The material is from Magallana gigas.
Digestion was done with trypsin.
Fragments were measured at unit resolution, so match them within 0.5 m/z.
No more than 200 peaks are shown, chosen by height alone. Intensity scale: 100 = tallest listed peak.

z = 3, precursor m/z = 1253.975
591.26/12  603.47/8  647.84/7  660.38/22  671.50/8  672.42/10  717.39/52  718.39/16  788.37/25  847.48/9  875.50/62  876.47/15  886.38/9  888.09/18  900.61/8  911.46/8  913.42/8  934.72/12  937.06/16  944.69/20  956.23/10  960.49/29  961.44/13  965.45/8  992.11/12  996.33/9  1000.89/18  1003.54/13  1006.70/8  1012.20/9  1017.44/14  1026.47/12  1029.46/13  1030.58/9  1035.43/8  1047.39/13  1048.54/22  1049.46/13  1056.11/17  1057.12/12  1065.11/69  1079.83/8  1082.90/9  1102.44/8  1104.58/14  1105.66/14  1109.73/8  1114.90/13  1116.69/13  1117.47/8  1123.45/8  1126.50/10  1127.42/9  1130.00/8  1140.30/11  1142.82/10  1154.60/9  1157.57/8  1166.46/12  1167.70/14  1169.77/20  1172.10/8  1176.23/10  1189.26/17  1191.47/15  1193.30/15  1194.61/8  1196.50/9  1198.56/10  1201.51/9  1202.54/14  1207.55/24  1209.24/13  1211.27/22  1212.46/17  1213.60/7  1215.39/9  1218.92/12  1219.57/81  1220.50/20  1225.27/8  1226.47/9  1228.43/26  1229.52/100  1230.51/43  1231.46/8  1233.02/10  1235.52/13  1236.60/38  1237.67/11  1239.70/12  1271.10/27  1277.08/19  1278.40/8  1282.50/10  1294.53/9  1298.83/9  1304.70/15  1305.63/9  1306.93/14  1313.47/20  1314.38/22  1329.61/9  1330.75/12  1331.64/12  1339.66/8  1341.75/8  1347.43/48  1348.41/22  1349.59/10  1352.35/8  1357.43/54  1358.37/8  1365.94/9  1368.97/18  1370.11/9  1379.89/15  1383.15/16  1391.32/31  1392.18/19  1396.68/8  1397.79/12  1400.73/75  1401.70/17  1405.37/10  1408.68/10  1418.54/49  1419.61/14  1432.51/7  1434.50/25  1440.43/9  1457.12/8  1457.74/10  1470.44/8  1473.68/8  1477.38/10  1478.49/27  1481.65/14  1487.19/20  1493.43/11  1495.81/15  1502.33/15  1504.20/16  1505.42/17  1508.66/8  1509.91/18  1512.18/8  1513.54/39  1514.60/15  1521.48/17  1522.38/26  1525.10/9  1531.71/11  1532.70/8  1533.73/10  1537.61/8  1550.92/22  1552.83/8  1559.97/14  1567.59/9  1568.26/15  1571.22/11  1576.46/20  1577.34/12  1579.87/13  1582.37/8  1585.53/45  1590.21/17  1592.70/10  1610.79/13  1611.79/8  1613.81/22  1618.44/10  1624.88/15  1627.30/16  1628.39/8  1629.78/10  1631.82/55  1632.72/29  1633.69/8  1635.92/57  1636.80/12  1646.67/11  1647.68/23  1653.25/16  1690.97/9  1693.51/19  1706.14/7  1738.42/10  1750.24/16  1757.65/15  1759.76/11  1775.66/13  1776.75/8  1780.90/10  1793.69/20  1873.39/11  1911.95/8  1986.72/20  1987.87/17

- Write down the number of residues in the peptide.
  It contains 35 residues.

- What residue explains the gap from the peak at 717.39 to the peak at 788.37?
  The gap comes to 70.98. The residue that fits is alanine (A), residue mass 71.04.

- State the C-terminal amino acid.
  It is arginine (R).

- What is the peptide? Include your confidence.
    AYQDIQQLSSIGDLVQLIQDLAQDTQSAGGLDLSR, high

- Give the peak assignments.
  591.26 is b5; 660.38 is y6; 717.39 is y7; 718.39 is y7 isotope; 788.37 is y8; 875.50 is y9; 876.47 is y9 isotope; 888.09 is y17++; 937.06 is b17++; 944.69 is y18++; 960.49 is b8; 961.44 is b8 isotope; 1003.54 is y10; 1029.46 is b9-H2O; 1030.58 is b9-H2O isotope; 1065.11 is y20++; 1104.58 is y11; 1202.54 is y12-NH3; 1219.57 is y12; 1220.50 is y12 isotope; 1229.52 is b11-H2O; 1230.51 is b11-H2O isotope; 1304.70 is b12 or y25-H2O++; 1329.61 is y13-H2O; 1357.43 is y26++; 1400.73 is y27++; 1418.54 is y14; 1457.12 is y28++; 1513.54 is b28-H2O++; 1521.48 is y29++; 1522.38 is b28++; 1531.71 is y15; 1550.92 is b29++; 1585.53 is y30++; 1613.81 is b15-H2O; 1629.78 is y16-NH3; 1631.82 is b15; 1632.72 is b15 isotope; 1635.92 is b31++; 1693.51 is b32++

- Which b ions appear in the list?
  b5, b8, b15, b17, b28, b29, b31 and b32.

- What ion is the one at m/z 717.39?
  Ion: y7. m/z: 717.39. Corresponds to the last 7 residues (GGLDLSR), charge 1+.

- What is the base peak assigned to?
  The peak at m/z 1229.52 is b11-H2O: the first 11 residues (AYQDIQQLSSI), charge 1+ after loss of water.

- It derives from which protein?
  ABC transporter domain-containing protein (A0A8W8ND90), residues 315 to 349.